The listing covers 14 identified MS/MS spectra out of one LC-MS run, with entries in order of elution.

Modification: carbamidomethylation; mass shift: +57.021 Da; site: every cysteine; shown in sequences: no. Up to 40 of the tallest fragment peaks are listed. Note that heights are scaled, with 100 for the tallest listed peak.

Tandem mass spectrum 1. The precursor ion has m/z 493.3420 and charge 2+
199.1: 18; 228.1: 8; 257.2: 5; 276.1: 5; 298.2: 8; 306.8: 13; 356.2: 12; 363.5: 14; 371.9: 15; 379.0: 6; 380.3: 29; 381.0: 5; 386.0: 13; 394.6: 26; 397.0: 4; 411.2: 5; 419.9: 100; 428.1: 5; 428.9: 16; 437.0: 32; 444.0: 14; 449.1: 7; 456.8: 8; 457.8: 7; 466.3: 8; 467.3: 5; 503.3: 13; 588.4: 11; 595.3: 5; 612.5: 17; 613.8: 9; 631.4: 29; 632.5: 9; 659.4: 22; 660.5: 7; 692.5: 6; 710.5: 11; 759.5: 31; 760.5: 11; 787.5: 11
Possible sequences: {"LLKKKVKE": "very high"}
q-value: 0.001 | From protein: Uncharacterized protein C458.02c (SPAC458.02c, Q9P3W6)
Fragment matches: [(199.1, "a_2"), (276.1, "y_2"), (380.3, "y_6²⁺"), (419.9, "b_7²⁺"), (437.0, "y_7²⁺"), (466.3, "b_4-NH3"), (503.3, "y_4"), (631.4, "y_5"), (632.5, "y_5+i"), (692.5, "b_6-H2O"), (710.5, "b_6"), (759.5, "y_6"), (760.5, "y_6+i")]

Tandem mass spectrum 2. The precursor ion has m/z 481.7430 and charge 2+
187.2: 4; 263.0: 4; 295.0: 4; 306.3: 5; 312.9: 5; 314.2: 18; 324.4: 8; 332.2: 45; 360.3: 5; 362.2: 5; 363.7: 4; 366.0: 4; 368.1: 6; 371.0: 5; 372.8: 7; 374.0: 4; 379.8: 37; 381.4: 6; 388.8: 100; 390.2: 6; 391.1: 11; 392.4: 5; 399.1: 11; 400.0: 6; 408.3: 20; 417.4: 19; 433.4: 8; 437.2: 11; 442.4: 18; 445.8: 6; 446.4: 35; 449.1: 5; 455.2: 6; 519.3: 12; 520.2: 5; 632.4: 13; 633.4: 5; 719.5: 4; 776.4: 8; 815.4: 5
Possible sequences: {"ADGSLKKDE": "very high"}
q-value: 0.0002 | From protein: Nucleoporin nup189 (nup189, Q9UTK4)
Fragment matches: [(187.2, "b_2"), (263.0, "y_2"), (312.9, "b_4-H2O"), (360.3, "y_6²⁺"), (379.8, "y_7-H2O²⁺"), (388.8, "y_7²⁺"), (391.1, "y_3"), (408.3, "b_8²⁺"), (437.2, "y_8-H2O²⁺"), (446.4, "y_8²⁺"), (519.3, "y_4"), (520.2, "y_4+i"), (632.4, "y_5"), (633.4, "y_5+i"), (719.5, "y_6"), (776.4, "y_7"), (815.4, "b_8")]

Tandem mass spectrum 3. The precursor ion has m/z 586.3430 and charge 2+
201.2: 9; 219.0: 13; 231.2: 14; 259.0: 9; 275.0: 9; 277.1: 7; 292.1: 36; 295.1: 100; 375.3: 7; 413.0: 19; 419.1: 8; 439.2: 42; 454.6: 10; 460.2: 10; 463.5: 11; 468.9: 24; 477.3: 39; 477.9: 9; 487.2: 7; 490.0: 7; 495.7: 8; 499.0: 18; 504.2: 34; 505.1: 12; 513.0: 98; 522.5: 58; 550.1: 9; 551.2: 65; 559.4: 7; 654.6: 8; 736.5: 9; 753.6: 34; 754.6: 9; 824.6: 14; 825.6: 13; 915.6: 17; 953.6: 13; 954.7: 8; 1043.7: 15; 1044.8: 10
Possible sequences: {"KKQRLVAEAE": "very high"}
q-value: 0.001 | From protein: Large ribosomal subunit protein eL8 (rpl8, O13672)
Fragment matches: [(219.0, "y_2"), (413.0, "b_7²⁺"), (419.1, "y_4"), (477.3, "b_8²⁺"), (513.0, "b_9²⁺"), (522.5, "y_9²⁺"), (654.6, "b_5"), (736.5, "b_6-NH3"), (753.6, "b_6"), (754.6, "b_6+i"), (824.6, "b_7"), (915.6, "y_8"), (953.6, "b_8"), (954.7, "b_8+i"), (1043.7, "y_9"), (1044.8, "y_9+i")]

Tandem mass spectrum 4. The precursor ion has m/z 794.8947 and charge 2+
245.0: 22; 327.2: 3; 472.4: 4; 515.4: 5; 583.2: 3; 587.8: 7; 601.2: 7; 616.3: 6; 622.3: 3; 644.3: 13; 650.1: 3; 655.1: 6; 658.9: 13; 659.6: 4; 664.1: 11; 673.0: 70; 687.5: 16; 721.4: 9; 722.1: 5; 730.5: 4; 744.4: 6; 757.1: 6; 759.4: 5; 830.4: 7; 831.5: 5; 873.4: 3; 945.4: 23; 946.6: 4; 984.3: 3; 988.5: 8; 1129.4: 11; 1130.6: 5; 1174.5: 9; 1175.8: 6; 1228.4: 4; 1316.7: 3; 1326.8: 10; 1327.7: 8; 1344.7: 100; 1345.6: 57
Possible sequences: {"SKKQEGGDDTKGIPE": "very high"}
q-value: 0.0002 | From protein: Putative nucleosome assembly protein C364.06 (SPCC364.06, O59797)
Fragment matches: [(245.0, "y_2"), (327.2, "b_3-NH3"), (472.4, "b_4"), (583.2, "b_5-H2O"), (587.8, "b_11²⁺"), (601.2, "b_5"), (616.3, "b_12²⁺"), (644.3, "y_6"), (673.0, "b_13²⁺"), (687.5, "y_13²⁺"), (721.4, "b_14²⁺"), (759.4, "y_7"), (830.4, "b_8"), (831.5, "b_8+i"), (945.4, "b_9"), (946.6, "b_9+i"), (988.5, "y_10"), (1174.5, "b_11"), (1228.4, "y_12-NH3"), (1316.7, "a_13"), (1344.7, "b_13"), (1345.6, "b_13+i")]

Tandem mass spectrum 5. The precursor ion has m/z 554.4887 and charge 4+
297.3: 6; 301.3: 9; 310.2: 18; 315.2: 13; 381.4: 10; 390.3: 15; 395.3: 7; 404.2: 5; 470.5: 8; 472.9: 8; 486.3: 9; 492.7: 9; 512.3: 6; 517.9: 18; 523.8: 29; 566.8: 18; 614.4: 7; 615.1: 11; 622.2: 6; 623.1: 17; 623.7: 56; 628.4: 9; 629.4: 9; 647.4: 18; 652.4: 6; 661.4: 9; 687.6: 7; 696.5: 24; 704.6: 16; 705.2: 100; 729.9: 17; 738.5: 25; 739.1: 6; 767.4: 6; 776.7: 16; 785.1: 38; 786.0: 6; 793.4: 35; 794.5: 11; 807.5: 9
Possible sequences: {"CTKGSICYNCNQTGHKASE": "high"}
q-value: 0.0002 | From protein: Cellular nucleic acid-binding protein homolog (byr3, P36627)
Fragment matches: [(390.3, "b_3"), (404.2, "b_7²⁺"), (470.5, "y_12³⁺"), (523.8, "y_13³⁺"), (623.7, "y_11²⁺"), (628.4, "y_6"), (629.4, "b_6-H2O"), (647.4, "b_6"), (705.2, "y_12²⁺"), (785.1, "y_13²⁺"), (807.5, "b_7")]

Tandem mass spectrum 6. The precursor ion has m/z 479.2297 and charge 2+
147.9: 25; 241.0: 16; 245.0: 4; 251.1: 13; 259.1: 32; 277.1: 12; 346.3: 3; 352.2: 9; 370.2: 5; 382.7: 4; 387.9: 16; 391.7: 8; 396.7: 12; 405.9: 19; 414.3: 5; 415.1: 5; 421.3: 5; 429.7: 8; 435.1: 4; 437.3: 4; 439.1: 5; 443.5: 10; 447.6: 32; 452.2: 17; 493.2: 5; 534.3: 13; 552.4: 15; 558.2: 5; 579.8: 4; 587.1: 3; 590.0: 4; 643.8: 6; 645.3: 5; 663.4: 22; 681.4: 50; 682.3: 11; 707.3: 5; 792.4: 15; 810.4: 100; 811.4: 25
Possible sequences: {"IHTLSEEE": "very high"}
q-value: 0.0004 | From protein: V-type proton ATPase subunit E (vma4, O13687)
Fragment matches: [(147.9, "y_1"), (251.1, "b_2"), (259.1, "y_2-H2O"), (277.1, "y_2"), (352.2, "b_3"), (405.9, "b_7²⁺"), (437.3, "a_4"), (493.2, "y_4"), (534.3, "b_5-H2O"), (552.4, "b_5"), (663.4, "b_6-H2O"), (681.4, "b_6"), (682.3, "b_6+i"), (707.3, "y_6"), (792.4, "b_7-H2O"), (810.4, "b_7"), (811.4, "b_7+i")]

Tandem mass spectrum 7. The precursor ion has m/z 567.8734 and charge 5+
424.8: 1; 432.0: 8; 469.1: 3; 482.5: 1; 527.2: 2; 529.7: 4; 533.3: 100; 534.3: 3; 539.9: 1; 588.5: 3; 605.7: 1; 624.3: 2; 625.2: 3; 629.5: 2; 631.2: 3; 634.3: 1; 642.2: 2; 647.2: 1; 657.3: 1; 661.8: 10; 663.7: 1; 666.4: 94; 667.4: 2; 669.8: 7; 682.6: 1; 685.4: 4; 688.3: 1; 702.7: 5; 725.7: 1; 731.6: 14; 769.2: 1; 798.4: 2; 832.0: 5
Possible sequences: {"SSPATSISVDEPQKDSKDDSEKVEKE": "high"}
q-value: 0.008 | From protein: Eukaryotic translation initiation factor 5B (SPAC56F8.03, Q10251)
Fragment matches: [(731.6, "y_19³⁺")]

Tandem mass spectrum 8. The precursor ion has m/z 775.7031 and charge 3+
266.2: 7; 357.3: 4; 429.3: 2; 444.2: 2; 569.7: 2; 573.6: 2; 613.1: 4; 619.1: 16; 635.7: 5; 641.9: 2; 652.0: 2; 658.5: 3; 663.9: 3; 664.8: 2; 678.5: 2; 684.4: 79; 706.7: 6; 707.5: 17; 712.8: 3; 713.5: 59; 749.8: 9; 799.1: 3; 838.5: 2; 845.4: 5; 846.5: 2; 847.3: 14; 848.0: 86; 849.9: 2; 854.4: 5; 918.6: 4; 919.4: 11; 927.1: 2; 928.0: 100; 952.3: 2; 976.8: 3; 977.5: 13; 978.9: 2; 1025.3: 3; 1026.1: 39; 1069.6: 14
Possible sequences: {"TSSPVCPVSGAHGGADKKCPALE": "high"}
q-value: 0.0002 | From protein: Reticulon-like protein 1 (rtn1, P53694)
Fragment matches: [(429.3, "y_4"), (619.1, "b_13²⁺ or y_18³⁺"), (641.9, "y_12²⁺"), (684.4, "y_20³⁺"), (707.5, "y_21-NH3³⁺ or y_21-H2O³⁺"), (713.5, "y_21³⁺"), (749.8, "y_15²⁺"), (799.1, "y_16²⁺"), (838.5, "y_17-H2O²⁺"), (845.4, "y_7"), (846.5, "y_7+i"), (847.3, "y_17²⁺"), (918.6, "y_18-H2O²⁺")]

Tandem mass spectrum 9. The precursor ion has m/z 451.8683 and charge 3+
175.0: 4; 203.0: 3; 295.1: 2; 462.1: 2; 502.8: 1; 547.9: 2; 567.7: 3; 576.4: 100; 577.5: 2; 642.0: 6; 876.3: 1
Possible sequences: {"AMGGDTHNFFKE": "high"}
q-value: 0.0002 | From protein: Uncharacterized oxidoreductase C30D10.05c (SPBC30D10.05c, O14351)
Fragment matches: [(175.0, "a_2"), (203.0, "b_2"), (462.1, "y_7²⁺"), (547.9, "y_9²⁺"), (576.4, "y_10²⁺"), (642.0, "y_11²⁺")]

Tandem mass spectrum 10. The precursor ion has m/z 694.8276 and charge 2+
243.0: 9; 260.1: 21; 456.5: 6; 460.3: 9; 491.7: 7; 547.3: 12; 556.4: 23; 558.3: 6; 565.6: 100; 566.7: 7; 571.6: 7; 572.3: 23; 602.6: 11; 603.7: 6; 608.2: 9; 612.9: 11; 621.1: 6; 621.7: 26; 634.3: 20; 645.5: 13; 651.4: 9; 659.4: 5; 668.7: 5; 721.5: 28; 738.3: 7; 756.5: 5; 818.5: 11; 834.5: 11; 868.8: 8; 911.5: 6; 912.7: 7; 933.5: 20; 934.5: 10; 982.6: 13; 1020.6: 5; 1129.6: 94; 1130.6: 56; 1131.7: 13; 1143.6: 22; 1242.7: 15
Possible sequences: {"VCPVDTDNRLAE": "very high"}
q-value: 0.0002 | From protein: Silencing boundary-establishment protein FUB1-like protein (SPAC15E1.10, Q9UTI1)
Fragment matches: [(260.1, "b_2"), (556.4, "y_10-H2O²⁺"), (565.6, "y_10²⁺"), (602.6, "y_5"), (645.5, "y_11²⁺"), (818.5, "y_7"), (933.5, "y_8"), (934.5, "y_8+i"), (1129.6, "y_10"), (1130.6, "y_10+i")]

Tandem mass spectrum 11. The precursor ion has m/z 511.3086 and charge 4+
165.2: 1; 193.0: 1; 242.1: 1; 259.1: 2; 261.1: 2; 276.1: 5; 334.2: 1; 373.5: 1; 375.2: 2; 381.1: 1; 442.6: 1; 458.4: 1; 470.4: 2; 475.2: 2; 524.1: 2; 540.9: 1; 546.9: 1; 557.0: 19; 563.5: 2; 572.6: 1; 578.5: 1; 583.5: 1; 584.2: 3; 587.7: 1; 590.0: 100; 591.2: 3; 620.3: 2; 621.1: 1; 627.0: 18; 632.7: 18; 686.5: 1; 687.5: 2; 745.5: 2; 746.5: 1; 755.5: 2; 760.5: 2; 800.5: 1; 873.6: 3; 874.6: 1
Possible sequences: {"FQVVRSSLLPGILKTVRE": "very high"}
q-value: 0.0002 | From protein: Phenylalanine--tRNA ligase beta subunit (frs1, O42849)
Fragment matches: [(259.1, "b_2-NH3"), (276.1, "b_2"), (557.0, "y_15³⁺"), (563.5, "y_10²⁺"), (590.0, "y_16³⁺"), (632.7, "y_17³⁺ or b_17³⁺")]

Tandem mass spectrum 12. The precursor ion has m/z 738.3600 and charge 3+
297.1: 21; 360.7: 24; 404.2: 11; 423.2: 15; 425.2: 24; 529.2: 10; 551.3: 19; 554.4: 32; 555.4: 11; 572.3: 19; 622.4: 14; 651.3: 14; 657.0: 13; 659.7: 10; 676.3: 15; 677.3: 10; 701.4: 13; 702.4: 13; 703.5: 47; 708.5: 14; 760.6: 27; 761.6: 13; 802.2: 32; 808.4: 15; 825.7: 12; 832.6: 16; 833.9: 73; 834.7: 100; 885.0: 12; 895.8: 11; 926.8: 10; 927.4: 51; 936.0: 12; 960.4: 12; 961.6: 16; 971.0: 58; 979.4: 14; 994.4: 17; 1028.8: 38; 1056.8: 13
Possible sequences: {"TGDSWFNGLQM[+15.9949]KLPAGAKFE": "very high"}
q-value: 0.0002 | From protein: Probable pyruvate decarboxylase Pdc101 (pdc101, Q92345)
Fragment matches: [(423.2, "y_3"), (529.2, "b_5-H2O"), (551.3, "y_5"), (554.4, "y_10²⁺"), (622.4, "y_6"), (676.3, "b_6-H2O"), (701.4, "y_7-H2O"), (702.4, "y_7-NH3"), (703.5, "y_13²⁺"), (760.6, "y_14²⁺"), (808.4, "b_7"), (832.6, "y_8"), (833.9, "y_15²⁺"), (895.8, "b_17²⁺"), (927.4, "y_16²⁺"), (971.0, "y_17²⁺"), (1056.8, "y_19²⁺")]

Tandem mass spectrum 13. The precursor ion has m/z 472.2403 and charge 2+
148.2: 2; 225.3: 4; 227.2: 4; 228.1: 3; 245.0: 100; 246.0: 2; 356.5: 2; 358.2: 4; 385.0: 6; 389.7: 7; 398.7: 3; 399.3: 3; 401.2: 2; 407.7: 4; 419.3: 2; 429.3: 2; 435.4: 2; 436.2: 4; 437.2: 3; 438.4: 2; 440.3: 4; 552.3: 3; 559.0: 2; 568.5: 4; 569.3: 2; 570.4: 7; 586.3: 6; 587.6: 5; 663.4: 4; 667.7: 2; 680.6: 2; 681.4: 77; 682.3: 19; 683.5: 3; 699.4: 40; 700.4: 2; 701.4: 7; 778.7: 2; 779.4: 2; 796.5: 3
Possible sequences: {"[+42.0106]-SLNTQIPE": "very high"}
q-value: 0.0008 | From protein: Protein wos2 (wos2, Q11118)
Fragment matches: [(148.2, "y_1"), (225.3, "b_2-H2O"), (227.2, "y_2-H2O"), (245.0, "y_2"), (358.2, "y_3"), (440.3, "b_4-H2O"), (570.4, "y_5-NH3"), (586.3, "b_5"), (681.4, "b_6-H2O"), (699.4, "b_6"), (700.4, "b_6+i"), (701.4, "y_6")]

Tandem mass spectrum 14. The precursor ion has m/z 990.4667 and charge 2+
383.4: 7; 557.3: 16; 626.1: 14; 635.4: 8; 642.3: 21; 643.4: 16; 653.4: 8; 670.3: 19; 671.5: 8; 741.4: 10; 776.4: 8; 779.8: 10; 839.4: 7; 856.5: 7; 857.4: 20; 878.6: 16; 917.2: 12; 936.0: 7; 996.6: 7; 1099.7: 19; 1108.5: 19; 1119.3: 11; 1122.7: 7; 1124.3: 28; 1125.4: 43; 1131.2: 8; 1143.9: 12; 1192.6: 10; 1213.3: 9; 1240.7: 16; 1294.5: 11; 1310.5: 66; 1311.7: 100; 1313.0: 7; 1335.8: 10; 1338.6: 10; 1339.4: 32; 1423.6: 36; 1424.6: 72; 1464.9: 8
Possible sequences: {"VNITELPDEIDVGSYMNA": "high"}
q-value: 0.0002 | From protein: ATP-dependent RNA helicase uap56 (uap56, O13792)
Fragment matches: [(557.3, "b_5"), (642.3, "y_6 or a_6"), (653.4, "b_6-NH3"), (670.3, "b_6"), (671.5, "b_6+i"), (741.4, "y_7"), (839.4, "y_8-NH3"), (856.5, "y_8"), (1124.3, "b_10"), (1213.3, "y_11"), (1310.5, "y_12"), (1338.6, "b_12"), (1423.6, "y_13"), (1464.9, "b_14-H2O")]

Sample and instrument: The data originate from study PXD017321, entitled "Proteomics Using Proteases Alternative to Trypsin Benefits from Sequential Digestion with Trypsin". Organism of origin: Schizosaccharomyces pombe OY26. The sample: strain: oy26; material: whole cell lysate; extract: in-gel digest with GluC. Peptides were generated by digestion with Glu-C. Spectra were recorded on LTQ Orbitrap Elite using CID fragmentation. Fragment m/z values are accurate only to about 0.5.